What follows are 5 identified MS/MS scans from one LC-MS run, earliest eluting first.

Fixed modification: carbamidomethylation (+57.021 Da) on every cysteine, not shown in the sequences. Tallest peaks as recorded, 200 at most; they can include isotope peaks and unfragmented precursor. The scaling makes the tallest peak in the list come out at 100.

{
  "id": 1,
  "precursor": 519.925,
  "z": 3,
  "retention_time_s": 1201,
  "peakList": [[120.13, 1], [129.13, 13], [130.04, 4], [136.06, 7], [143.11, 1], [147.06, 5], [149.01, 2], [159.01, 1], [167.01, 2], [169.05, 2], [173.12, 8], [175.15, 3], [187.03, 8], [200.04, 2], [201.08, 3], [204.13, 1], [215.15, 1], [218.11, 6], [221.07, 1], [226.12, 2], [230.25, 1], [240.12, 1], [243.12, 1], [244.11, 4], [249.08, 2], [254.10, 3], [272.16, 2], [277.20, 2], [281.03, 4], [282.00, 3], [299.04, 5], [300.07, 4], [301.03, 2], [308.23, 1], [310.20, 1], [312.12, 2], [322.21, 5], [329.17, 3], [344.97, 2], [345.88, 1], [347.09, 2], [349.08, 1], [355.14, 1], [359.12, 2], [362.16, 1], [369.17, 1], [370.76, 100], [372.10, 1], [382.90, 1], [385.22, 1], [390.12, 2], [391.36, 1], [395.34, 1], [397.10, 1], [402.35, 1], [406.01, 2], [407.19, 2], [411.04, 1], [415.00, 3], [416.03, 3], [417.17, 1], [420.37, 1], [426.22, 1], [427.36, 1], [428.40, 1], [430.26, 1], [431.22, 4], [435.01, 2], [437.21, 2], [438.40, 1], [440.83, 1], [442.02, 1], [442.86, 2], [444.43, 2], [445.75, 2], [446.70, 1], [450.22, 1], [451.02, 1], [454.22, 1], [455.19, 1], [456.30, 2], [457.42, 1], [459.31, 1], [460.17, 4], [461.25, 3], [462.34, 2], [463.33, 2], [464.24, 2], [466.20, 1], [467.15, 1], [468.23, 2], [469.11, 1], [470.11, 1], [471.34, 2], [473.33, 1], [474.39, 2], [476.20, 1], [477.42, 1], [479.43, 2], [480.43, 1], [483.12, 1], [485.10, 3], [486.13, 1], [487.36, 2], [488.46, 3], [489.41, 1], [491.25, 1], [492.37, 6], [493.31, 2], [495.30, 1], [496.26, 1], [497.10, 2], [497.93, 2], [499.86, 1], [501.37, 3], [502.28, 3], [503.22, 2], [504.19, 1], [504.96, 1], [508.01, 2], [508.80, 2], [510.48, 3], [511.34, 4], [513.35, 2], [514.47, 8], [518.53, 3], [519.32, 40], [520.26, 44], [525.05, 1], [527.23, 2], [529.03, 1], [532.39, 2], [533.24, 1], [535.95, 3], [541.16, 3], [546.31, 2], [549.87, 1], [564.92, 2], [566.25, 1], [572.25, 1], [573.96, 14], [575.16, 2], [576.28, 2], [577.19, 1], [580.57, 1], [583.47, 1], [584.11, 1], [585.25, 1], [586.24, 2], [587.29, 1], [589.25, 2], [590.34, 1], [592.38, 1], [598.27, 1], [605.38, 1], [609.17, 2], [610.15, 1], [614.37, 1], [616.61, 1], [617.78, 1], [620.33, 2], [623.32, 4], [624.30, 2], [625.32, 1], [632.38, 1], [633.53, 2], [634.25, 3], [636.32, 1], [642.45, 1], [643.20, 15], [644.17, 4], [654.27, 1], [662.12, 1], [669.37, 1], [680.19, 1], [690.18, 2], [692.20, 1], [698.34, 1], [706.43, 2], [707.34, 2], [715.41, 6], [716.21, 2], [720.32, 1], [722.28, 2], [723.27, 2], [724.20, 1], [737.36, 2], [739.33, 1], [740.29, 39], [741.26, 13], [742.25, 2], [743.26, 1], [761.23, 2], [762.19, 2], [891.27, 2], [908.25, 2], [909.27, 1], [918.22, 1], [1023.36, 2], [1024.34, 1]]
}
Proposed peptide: KYDKDGNNYIEAK (prob. 0.90)
Mods: none
Calculated mass: 1556.7471 Da
Precursor neutral mass: 1556.753 Da
Ions assigned:
mz,ion
129.13,y1-18
136.06,imm Y
147.06,y1
218.11,y2
329.17,y3-18
347.09,y3
407.19,b3
460.17,y4
576.28,y10^2
623.32,y5
624.30,y5 iso1
715.41,y12^2

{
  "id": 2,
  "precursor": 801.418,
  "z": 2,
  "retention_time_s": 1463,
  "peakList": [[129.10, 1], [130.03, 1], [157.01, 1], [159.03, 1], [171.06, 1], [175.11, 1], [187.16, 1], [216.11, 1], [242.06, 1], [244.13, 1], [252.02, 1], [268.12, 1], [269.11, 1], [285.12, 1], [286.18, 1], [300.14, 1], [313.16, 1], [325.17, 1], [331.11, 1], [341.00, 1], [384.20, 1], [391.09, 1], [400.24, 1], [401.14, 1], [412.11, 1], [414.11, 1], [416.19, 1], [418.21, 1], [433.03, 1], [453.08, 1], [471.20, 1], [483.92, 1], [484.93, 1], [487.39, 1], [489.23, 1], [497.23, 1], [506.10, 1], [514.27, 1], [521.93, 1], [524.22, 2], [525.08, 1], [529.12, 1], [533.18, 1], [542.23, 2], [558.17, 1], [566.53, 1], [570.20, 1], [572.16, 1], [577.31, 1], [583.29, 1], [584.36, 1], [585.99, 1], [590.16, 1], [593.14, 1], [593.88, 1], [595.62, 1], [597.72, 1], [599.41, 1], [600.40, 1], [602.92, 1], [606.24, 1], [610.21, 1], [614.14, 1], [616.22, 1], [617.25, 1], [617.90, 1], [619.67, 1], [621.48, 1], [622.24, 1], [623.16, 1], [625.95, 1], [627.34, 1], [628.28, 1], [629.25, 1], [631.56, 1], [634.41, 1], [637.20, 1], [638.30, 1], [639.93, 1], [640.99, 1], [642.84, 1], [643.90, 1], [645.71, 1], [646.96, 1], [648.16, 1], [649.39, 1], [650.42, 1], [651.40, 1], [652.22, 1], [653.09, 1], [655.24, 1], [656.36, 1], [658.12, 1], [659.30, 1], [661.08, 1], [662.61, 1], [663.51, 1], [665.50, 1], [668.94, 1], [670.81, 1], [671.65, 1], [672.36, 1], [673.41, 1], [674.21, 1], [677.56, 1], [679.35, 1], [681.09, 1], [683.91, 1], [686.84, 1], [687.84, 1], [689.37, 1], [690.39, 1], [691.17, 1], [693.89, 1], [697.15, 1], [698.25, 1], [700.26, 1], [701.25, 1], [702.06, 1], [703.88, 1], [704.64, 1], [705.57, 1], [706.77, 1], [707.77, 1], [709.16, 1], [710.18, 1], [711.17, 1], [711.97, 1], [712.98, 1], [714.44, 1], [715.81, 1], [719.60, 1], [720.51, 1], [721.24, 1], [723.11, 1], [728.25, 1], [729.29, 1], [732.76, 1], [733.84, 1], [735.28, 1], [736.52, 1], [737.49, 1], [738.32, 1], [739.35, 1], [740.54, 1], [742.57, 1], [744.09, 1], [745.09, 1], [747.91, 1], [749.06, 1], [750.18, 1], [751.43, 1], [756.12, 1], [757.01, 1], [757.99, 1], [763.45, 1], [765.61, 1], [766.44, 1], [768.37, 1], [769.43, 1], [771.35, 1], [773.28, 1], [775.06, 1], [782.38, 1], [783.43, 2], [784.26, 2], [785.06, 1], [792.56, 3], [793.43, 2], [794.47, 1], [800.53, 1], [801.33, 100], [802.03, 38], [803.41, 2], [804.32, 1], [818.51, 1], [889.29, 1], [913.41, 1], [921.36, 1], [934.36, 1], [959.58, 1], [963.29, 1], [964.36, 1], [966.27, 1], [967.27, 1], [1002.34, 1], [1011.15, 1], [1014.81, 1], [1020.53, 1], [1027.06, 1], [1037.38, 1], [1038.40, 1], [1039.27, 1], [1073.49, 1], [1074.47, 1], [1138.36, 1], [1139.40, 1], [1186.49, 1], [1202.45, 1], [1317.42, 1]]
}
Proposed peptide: KRDEALAESGELQR (prob. 0.99)
Mods: none
Calculated mass: 1600.8169 Da
Precursor neutral mass: 1600.821 Da
Ions assigned:
mz,ion
175.11,y1
268.12,b2-17
285.12,b2
400.24,b3
416.19,y3
529.12,b4
583.29,b5-17
689.37,y6
690.39,y6 iso1
737.49,y13^2
792.56,parent-18^2
889.29,y8
913.41,b8
1002.34,y9
1073.49,y10
1074.47,y10 iso1
1186.49,b11
1202.45,y11

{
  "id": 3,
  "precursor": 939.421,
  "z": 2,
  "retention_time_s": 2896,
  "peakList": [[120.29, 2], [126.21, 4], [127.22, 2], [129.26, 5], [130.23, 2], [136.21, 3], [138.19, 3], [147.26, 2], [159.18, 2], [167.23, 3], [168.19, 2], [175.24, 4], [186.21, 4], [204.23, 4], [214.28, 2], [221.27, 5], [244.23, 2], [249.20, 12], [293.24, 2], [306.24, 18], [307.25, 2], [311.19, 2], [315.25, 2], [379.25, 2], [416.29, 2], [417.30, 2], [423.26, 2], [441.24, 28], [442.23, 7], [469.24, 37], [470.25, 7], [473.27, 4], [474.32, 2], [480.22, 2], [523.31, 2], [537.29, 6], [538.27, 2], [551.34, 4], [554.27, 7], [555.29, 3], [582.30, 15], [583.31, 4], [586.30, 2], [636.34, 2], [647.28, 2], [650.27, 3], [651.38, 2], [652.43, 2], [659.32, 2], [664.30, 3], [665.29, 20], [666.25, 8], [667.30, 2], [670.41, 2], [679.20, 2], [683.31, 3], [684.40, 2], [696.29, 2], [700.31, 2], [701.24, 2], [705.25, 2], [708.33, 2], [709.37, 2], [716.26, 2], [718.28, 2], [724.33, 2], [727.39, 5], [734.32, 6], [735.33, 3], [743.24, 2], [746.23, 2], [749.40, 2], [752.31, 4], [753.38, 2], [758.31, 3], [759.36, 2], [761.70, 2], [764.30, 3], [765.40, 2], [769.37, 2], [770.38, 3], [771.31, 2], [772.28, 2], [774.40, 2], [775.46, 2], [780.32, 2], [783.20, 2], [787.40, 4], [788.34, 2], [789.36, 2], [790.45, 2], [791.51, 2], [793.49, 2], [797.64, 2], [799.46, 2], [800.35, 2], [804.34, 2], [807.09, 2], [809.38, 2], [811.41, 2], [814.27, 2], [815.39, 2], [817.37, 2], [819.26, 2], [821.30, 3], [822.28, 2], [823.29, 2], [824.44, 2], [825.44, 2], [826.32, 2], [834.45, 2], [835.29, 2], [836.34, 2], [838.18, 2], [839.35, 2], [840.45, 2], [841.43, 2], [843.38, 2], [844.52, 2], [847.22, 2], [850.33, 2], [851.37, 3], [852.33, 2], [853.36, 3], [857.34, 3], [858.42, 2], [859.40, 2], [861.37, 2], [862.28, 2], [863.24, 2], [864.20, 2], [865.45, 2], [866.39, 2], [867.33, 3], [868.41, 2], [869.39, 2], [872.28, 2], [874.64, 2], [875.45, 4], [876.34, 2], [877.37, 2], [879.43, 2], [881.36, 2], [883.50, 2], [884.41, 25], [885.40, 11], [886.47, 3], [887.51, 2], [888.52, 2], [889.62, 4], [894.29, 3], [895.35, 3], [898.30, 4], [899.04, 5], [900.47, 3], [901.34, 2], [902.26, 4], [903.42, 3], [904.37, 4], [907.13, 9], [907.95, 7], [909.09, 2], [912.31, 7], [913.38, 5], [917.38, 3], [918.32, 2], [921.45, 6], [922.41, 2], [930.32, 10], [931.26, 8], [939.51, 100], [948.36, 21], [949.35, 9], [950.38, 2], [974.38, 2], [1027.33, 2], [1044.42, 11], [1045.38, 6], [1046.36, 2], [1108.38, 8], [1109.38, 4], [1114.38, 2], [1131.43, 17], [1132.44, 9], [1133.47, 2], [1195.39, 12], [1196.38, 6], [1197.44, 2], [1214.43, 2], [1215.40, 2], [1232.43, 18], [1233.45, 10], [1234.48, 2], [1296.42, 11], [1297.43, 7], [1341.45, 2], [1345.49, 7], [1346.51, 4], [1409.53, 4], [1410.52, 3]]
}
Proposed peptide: [-17.0265]-QHGYLTSCPSNLGTGM[+15.9949]R (prob. 0.99)
Mods: cyclisation to pyroglutamate on the N-terminus and oxidation on M16
Calculated mass: 1876.8196 Da
Precursor neutral mass: 1876.827 Da
Ions assigned:
mz,ion
175.24,y1
249.20,b2
306.24,b3
379.25,y3
469.24,b4
470.25,b4 iso1
480.22,y4
537.29,y5
538.27,y5 iso1
554.27,a5
582.30,b5
583.31,b5 iso1
650.27,y6
665.29,b6-18
683.31,b6
752.31,b7-18
764.30,y7
770.38,b7
771.31,b7 iso1
851.37,y8
852.33,y8 iso1
912.31,b8-18
948.36,y9
949.35,y9 iso1
1027.33,b9
1108.38,y10
1109.38,y10 iso1
1114.38,b10
1195.39,y11
1196.38,y11 iso1
1296.42,y12
1297.43,y12 iso1
1341.45,b12
1409.53,y13
1410.52,y13 iso1

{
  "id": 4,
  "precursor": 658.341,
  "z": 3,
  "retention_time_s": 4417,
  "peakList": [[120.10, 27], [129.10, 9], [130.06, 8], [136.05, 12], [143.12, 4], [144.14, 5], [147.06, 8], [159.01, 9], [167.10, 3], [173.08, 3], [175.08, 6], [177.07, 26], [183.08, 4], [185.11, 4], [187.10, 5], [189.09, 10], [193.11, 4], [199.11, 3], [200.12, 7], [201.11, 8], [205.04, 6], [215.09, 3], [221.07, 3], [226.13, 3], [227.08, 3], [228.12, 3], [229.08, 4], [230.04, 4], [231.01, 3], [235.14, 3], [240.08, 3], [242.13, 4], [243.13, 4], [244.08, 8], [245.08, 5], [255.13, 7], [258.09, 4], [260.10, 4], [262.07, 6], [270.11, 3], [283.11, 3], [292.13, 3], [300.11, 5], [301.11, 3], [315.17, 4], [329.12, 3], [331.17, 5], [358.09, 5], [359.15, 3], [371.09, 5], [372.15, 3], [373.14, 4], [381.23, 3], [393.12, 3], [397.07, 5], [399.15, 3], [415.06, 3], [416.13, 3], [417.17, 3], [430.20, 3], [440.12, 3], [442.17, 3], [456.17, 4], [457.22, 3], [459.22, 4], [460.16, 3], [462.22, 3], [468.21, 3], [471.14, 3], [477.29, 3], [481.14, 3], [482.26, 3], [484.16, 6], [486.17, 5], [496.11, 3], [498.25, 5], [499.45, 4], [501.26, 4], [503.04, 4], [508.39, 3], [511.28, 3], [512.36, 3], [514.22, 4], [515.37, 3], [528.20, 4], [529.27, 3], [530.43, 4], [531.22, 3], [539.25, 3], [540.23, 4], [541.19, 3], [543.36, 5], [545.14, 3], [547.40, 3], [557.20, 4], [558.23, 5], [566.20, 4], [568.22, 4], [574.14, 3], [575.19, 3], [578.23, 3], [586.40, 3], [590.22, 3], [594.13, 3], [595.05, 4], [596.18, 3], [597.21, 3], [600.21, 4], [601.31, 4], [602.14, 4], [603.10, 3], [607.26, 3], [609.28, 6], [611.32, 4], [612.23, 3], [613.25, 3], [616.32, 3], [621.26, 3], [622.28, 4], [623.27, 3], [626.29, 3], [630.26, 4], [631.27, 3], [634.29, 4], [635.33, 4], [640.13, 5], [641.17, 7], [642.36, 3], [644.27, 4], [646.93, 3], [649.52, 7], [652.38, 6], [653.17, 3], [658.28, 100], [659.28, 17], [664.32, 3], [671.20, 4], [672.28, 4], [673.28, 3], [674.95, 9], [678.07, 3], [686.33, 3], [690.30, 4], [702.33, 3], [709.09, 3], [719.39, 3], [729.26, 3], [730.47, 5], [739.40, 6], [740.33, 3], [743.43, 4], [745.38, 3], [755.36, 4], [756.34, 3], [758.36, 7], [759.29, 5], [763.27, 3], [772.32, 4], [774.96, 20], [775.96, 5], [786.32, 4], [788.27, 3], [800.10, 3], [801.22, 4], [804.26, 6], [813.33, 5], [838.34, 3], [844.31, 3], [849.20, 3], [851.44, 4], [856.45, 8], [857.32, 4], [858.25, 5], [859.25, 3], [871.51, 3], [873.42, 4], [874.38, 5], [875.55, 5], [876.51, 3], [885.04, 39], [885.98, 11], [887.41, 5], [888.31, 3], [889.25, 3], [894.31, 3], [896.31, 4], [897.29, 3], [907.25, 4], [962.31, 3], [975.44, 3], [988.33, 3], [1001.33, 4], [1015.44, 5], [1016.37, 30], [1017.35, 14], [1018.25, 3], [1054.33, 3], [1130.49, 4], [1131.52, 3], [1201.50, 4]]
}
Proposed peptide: GFGYAEFADKESLVQALK (prob. 0.99)
Mods: none
Calculated mass: 1971.9942 Da
Precursor neutral mass: 1972.001 Da
Ions assigned:
mz,ion
120.10,imm F
136.05,imm Y
147.06,y1
177.07,a2
205.04,b2
260.10,y2
262.07,b3
331.17,y3
459.22,y4
496.11,b5
508.39,y9^2
558.23,y5
607.26,b6-18
674.95,y12^2
739.40,y13^2
758.36,y7
772.32,b7
774.96,y14^2
856.45,y15^2
885.04,y16^2
887.41,y8
888.31,y8 iso1
1015.44,y9
1130.49,y10
1131.52,y10 iso1
1201.50,y11

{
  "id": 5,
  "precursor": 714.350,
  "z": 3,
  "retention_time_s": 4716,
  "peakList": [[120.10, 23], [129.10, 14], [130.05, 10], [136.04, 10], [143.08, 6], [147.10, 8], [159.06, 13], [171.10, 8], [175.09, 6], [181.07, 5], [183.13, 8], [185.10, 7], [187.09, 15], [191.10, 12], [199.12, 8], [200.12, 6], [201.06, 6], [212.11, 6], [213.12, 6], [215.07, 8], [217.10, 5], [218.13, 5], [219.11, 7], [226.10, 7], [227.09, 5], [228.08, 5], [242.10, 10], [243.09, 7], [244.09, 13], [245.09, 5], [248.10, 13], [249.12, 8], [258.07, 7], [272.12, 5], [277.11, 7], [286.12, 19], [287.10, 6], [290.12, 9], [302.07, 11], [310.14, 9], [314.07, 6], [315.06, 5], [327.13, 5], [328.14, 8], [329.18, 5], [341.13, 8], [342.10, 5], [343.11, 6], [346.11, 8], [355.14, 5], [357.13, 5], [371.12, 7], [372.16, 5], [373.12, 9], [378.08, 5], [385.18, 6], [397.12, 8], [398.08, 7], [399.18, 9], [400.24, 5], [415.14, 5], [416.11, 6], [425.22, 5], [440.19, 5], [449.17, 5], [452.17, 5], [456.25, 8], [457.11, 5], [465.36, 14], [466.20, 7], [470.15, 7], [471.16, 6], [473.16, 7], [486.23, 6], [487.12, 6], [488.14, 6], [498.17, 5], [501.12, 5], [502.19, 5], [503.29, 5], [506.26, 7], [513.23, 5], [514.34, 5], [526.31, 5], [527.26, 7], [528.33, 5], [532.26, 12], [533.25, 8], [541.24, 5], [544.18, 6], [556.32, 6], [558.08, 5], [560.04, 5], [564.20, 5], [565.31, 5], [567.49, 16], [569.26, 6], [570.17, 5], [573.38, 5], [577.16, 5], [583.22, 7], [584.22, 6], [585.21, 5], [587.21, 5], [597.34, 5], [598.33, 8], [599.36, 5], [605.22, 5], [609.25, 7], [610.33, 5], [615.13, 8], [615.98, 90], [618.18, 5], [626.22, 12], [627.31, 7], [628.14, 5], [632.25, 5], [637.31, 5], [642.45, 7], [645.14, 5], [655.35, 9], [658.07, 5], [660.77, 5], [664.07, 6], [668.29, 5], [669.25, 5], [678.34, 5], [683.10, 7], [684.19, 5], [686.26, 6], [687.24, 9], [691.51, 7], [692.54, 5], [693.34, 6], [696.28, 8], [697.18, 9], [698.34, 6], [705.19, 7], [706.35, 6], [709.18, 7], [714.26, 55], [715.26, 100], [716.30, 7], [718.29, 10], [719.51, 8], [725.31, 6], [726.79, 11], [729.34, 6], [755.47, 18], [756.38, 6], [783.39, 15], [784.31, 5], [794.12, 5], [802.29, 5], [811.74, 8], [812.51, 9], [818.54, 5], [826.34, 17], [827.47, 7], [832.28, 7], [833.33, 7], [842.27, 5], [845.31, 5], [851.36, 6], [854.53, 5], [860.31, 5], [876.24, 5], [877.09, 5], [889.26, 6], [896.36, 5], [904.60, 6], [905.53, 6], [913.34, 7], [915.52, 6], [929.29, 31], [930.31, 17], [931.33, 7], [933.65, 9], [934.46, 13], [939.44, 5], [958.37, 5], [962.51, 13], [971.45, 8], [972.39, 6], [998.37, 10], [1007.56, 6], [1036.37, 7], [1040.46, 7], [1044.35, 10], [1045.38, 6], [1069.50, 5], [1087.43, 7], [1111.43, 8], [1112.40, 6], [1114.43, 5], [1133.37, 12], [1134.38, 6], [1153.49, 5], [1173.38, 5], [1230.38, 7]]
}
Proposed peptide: GEVLQVVDQEDPNWWQAK (prob. 0.99)
Mods: none
Calculated mass: 2140.0225 Da
Precursor neutral mass: 2140.028 Da
Ions assigned:
mz,ion
129.10,y1-18
147.10,y1
159.06,imm W
187.09,b2
286.12,b3
328.14,y3-18
346.11,y3
399.18,b4
465.36,y7^2
527.26,b5
532.26,y4
655.35,b12^2
718.29,y5
725.31,b7
832.28,y6
929.29,y7
930.31,y7 iso1
962.51,b16^2
1044.35,y8
1045.38,y8 iso1

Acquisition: Derived from Exaiptasia diaphana. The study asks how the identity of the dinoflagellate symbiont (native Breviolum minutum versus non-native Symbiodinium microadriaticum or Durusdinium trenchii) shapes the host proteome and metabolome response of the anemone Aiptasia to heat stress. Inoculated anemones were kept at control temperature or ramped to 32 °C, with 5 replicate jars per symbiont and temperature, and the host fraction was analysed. Host fraction separated from symbionts by centrifugation, freeze-dried; proteins from metabolite-extraction pellet by filter-aided prep (SDC, reduction, alkylation, trypsin), C18 desalting; nanoLC C18 gradient, Orbitrap Fusion Lumos DDA top-20 HCD, ion-trap MS2. Experimental condition: material: host tissue fraction (symbionts removed). Enzymatic digestion was performed using trypsin. Acquisition: HCD on Orbitrap Fusion Lumos. Fragment masses are of low resolution, good to about 0.5 m/z.